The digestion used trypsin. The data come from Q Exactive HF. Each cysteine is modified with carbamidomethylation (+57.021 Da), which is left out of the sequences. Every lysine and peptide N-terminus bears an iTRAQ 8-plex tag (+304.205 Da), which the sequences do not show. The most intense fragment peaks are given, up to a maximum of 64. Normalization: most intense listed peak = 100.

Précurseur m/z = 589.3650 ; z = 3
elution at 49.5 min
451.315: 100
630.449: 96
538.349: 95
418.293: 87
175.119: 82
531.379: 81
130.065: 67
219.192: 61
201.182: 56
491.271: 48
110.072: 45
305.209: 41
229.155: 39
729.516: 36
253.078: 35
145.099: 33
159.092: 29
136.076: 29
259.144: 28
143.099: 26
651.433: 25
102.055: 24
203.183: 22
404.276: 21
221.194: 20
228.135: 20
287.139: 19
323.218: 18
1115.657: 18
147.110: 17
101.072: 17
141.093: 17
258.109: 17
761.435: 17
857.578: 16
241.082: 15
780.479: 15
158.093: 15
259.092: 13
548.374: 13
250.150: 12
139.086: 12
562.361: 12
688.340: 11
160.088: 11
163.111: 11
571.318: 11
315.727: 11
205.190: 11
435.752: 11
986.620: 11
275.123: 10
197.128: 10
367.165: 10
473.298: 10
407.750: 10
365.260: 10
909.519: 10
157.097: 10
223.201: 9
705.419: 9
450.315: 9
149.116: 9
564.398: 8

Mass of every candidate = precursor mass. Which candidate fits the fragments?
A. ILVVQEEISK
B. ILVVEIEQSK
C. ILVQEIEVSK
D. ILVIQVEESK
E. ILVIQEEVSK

A
Match counts for b and y ions: 12 for A, 6 for B, 5 for C, 5 for D and 5 for E.

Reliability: 99%
Ion assignments:
  451.315 y1 +K
  538.349 y2 +S
  651.433 y3 +I
  780.479 y4 +E
  909.519 y5 +E
  418.293 b1 +I
  531.379 b2 +L
  630.449 b3 +V
  729.516 b4 +V
  857.578 b5 +Q
  986.620 b6 +E
  1115.657 b7 +E
  101.072 Q immonium
  102.055 E immonium